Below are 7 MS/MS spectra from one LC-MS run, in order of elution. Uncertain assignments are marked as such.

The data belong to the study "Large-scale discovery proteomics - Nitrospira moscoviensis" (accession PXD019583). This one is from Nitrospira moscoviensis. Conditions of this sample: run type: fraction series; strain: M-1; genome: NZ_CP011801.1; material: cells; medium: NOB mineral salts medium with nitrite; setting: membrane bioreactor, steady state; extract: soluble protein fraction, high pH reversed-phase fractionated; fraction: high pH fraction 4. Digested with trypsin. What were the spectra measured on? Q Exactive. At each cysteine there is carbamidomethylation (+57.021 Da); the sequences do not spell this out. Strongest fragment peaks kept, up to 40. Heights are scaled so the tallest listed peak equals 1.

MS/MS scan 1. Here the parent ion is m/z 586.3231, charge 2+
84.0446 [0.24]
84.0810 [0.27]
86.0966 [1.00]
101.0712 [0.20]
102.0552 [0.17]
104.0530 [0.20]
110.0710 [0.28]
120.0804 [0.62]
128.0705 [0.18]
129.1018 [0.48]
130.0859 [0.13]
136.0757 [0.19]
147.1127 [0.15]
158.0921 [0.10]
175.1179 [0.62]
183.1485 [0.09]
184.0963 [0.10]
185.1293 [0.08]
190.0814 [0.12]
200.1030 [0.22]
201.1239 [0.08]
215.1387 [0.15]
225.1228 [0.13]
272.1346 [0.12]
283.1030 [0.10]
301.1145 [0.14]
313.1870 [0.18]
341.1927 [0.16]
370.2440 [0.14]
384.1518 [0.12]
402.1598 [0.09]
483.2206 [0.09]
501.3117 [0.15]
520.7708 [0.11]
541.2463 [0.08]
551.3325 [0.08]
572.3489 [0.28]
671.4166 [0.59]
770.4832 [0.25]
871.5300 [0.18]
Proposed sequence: N[+0.9840]GQTVVALVNR - 98%
Modified residues: deamidation on N1; Theoretical neutral mass: 1170.6357 Da; Precursor neutral mass: 1170.632 Da
Ions assigned: 84.0446 [imm(Q-NH3)]; 86.0966 [imm(L/I)]; 101.0712 [imm(Q)]; 158.0921 [y1-NH3]; 175.1179 [y1]; 185.1293 [int. AL]; 201.1239 [int. TV]; 272.1346 [y2-NH3]; 283.1030 [b3-H2O]; 301.1145 [b3]; 384.1518 [b4-H2O]; 402.1598 [b4]; 483.2206 [b5-H2O]; 501.3117 [y4]; 572.3489 [y5]; 671.4166 [y6]; 770.4832 [y7]; 871.5300 [y8]

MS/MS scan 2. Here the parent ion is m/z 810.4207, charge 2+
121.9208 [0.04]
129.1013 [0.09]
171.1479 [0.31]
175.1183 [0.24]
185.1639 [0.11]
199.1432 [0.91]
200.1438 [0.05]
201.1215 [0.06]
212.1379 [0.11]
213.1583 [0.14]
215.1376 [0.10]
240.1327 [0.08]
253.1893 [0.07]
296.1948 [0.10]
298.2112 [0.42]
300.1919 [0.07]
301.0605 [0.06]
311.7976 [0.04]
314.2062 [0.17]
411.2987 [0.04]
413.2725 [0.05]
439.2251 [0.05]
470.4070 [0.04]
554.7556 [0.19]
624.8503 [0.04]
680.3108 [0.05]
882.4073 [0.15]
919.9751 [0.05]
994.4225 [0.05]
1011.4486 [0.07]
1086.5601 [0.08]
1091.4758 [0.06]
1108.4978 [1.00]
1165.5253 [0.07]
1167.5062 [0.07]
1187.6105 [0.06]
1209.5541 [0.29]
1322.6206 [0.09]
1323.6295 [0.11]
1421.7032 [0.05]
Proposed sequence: VVVIQEAT[+27.9949]VPEDHR - 30%
Precursor neutral mass: 1618.827 Da
Ions assigned: 171.1479 [a2]; 175.1183 [y1]; 185.1639 [int. VI-CO]; 199.1432 [b2]; 213.1583 [int. VI]; 298.2112 [b3]; 411.2987 [b4]; 1209.5541 [y10]; 1322.6206 [y11]; 1323.6295 [y11+i]; 1421.7032 [y12]

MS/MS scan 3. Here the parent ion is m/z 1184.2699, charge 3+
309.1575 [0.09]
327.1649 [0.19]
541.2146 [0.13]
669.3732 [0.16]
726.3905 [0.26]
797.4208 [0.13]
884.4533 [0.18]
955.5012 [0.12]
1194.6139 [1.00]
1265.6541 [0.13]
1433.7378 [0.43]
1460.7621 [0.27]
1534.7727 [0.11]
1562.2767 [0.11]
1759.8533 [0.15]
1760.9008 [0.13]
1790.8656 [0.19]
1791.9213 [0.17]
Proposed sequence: AATDAEAPAQRPVQSPLSPQTPAAPAAASAGPPAASAR via the M+1 peak - 90%
Modified residues: none; Theoretical neutral mass: 3548.7972 Da; Precursor neutral mass: 3549.788 Da (M+1 peak)
Ions assigned: 327.1649 [int. PQT]; 541.2146 [b6-H2O]; 726.3905 [y8]; 797.4208 [y9]; 884.4533 [y10]; 955.5012 [y11]; 1194.6139 [y14]; 1265.6541 [y15]; 1433.7378 [y17]; 1460.7621 [y31(2+)]; 1534.7727 [y18]

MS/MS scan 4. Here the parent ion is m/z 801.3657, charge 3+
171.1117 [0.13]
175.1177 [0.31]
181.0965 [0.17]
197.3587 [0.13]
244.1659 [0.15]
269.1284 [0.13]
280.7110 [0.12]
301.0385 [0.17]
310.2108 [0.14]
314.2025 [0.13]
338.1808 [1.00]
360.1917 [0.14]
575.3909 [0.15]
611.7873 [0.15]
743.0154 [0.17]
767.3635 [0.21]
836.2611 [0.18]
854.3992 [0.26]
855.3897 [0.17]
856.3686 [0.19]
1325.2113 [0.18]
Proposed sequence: TCGGTEHLTPTLYNSGLSGDYR via the M+3 peak - 45%; TCGGTEHLTPTLYN[+0.9840]SGLSGDYR via the M+2 peak - 15%
A deamidated peptide is hard to tell from a heavier isotope of the unmodified one.
Precursor neutral mass: 2401.075 Da (M+3 peak)
Ions assigned for the first candidate: 171.1117 [int. GL]; 175.1177 [y1]; 338.1808 [y2]; 767.3635 [y7]; 854.3992 [y8]; 856.3686 [b8]

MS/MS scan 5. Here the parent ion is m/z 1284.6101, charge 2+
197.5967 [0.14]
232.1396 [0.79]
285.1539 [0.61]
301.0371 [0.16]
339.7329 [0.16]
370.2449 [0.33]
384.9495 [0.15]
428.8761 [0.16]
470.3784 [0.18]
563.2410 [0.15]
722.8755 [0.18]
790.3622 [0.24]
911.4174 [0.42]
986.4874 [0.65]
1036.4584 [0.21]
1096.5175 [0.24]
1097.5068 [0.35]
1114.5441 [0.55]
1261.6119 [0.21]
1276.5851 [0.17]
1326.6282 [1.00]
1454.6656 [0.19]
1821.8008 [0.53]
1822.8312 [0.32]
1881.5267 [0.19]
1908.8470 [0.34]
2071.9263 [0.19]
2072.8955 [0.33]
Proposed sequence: IGNLVYSPSSSHPDQPVNLSEN[+0.9840]GR - 90%
Modified residues: deamidation on N22; Theoretical neutral mass: 2567.2252 Da; Precursor neutral mass: 2567.206 Da
Ions assigned: 232.1396 [y2]; 285.1539 [b3]; 563.2410 [y5]; 790.3622 [y7]; 911.4174 [y17(2+)]; 986.4874 [y9]; 1036.4584 [y19(2+)]; 1096.5175 [y10-H2O]; 1097.5068 [y10-NH3]; 1114.5441 [y10]; 1326.6282 [y12]; 1454.6656 [b14]; 1821.8008 [y17]; 1908.8470 [y18]; 2071.9263 [y19]

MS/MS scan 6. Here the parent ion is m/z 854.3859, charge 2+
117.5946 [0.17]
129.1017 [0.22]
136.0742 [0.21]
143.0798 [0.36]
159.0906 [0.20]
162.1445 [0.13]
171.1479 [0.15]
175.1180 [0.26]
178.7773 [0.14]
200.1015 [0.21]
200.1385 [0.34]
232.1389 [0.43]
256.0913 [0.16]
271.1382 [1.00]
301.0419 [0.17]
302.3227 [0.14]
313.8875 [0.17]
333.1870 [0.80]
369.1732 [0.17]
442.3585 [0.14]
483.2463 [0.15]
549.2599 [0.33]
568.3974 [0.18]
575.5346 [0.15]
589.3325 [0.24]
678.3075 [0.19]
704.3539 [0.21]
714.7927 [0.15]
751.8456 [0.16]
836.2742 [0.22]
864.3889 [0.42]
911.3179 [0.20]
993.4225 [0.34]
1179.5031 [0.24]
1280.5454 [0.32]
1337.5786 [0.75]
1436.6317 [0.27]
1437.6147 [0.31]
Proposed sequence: AAQVGTWEWETDTGR via the M+1 peak - 99%
Modified residues: none; Theoretical neutral mass: 1705.7696 Da; Precursor neutral mass: 1706.757 Da (M+1 peak)
Ions assigned: 143.0798 [b2]; 159.0906 [imm(W)]; 175.1180 [y1]; 200.1015 [int. AQ]; 232.1389 [y2]; 271.1382 [b3]; 333.1870 [y3]; 549.2599 [y5]; 678.3075 [y6]; 864.3889 [y7]; 993.4225 [y8]; 1179.5031 [y9]; 1280.5454 [y10]; 1337.5786 [y11]; 1436.6317 [y12]

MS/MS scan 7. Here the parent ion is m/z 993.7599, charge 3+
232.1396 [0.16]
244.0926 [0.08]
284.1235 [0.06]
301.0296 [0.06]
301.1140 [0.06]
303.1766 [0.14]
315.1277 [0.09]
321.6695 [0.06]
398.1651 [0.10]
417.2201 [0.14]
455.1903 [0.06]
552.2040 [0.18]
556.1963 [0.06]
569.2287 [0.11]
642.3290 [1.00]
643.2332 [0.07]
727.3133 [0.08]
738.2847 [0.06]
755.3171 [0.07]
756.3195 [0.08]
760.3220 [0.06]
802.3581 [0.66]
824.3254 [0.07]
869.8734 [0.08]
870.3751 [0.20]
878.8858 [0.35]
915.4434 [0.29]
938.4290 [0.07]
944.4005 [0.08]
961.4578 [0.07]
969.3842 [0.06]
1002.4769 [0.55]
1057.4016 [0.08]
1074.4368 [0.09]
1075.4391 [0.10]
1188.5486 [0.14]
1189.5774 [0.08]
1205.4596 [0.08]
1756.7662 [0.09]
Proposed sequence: NADGSESVDQAM[+15.9949]PGENGNWSLCPQNAGR via the M+2 peak - 90%
Modified residues: oxidation on M12; Theoretical neutral mass: 2976.2363 Da; Precursor neutral mass: 2978.258 Da (M+2 peak)
Ions assigned: 232.1396 [y2]; 244.0926 [int. DQ]; 284.1235 [int. PGE]; 301.1140 [b3]; 303.1766 [y3]; 315.1277 [int. DQA]; 321.6695 [y6(2+)]; 398.1651 [int. PGEN]; 417.2201 [y4]; 455.1903 [int. PGENG]; 556.1963 [b6-H2O]; 569.2287 [int. PGENGN]; 642.3290 [y6]; 643.2332 [b7-H2O]; 802.3581 [y7]; 869.8734 [y16-H2O(2+)]; 870.3751 [y16-NH3(2+)]; 878.8858 [y16(2+)]; 915.4434 [y8]; 1002.4769 [y9]; 1057.4016 [b11-NH3]; 1074.4368 [b11]; 1075.4391 [b11+i]; 1188.5486 [y10]; 1756.7662 [y16]